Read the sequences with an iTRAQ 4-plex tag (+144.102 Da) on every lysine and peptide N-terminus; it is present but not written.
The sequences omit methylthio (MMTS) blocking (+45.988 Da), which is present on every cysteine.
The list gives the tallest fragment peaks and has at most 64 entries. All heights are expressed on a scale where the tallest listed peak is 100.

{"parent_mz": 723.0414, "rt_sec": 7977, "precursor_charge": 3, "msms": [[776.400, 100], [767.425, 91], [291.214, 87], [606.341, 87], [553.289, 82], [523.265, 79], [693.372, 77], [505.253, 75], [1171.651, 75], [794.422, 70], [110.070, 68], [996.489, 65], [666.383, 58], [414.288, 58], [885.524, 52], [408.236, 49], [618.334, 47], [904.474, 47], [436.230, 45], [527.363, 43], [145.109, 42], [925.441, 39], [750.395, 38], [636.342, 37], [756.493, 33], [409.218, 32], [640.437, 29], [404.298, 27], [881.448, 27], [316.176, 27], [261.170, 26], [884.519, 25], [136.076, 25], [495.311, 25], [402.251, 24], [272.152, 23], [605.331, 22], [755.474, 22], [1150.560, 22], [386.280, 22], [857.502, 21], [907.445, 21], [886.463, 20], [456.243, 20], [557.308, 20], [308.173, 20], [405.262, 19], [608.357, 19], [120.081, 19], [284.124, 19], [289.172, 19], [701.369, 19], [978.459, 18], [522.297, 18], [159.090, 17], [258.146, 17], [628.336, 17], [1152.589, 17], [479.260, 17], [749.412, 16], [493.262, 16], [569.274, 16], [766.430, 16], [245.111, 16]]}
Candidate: GSFSLGTMAPGIHTICIK (0.99)
Explained intensity: 63%
From protein: Uncharacterized protein (DN052_09585, A0A2W1K2B7)
Position in protein: 107-124
Stretches of unproven order: G1-F3, P10-G11
Peaks accounted for: 110.070 -> H immonium; 120.081 -> F immonium; 145.109 -> cleaved tag; 258.146 -> int(SLG); 261.170 -> a2; 291.214 -> y1; 308.173 -> int(GIH); 404.298 -> y2; 408.236 -> a3; 409.218 -> int(GIHT); 436.230 -> b3; 505.253 -> b4-18; 523.265 -> b4; 553.289 -> y3; 618.334 -> b5-18; 636.342 -> b5; 666.383 -> y4; 693.372 -> b6; 749.412 -> y5-18; 750.395 -> y5-17; 767.425 -> y5; 776.400 -> b7-18; 794.422 -> b7; 886.463 -> y6-18; 904.474 -> y6; 907.445 -> b8-18; 925.441 -> b8; 996.489 -> b9; 1150.560 -> b11; 1171.651 -> y9

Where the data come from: Origin (species): Acidithiobacillus ferrooxidans ATCC 53993. Sample conditions: strain: ATCC 53993; material: cells; itraq mix: control (114), adapted to 100 mM CdSO4 (115), 60 min shock in 75 mM CdSO4 (116). The sample was digested using trypsin. Spectrometer: TripleTOF 5600.